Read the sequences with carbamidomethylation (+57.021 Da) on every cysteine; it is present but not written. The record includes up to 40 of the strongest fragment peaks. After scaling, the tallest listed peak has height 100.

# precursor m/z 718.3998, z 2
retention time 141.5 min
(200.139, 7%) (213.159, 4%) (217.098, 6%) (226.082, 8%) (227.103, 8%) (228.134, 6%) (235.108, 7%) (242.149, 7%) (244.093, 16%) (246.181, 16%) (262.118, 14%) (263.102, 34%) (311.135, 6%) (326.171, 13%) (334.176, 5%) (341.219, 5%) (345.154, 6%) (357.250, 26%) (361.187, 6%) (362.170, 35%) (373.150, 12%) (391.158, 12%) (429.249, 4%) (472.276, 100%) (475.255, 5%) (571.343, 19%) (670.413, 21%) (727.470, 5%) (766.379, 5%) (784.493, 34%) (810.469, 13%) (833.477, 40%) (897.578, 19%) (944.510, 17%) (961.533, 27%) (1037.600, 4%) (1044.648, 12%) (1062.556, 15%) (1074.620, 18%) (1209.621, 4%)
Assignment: FN(+0.98)VLQYVVPEVK, 0.99
Modifications: deamidation on N2
Chemical formula: C69H106N14O19
Error: +6.4 ppm
Source protein: Eukaryotic translation initiation factor 3 subunit A (EIF3A, Q14152)
Species: Homo sapiens
Identified fragments: 246.18 y2 +VK | 472.28 y4 +PE | 571.34 y5 +V | 670.41 y6 +V | 833.48 y7 +Y | 961.53 y8 +Q | 1074.62 y9 +L | 263.10 b2 +FN(+0.98) | 362.17 b3 +V | 475.26 b4 +L | 766.38 b6 +QY | 944.51 y8-NH3 | 235.11 a2 | 334.18 a3 | 213.16 int(VL) | 227.10 int(PE) | 242.15 int(LQ) | 326.17 int(VPE) | 341.22 int(VLQ)

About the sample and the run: The sample under study is from Homo sapiens. Proteins were digested with trypsin. Dissociation method: HCD.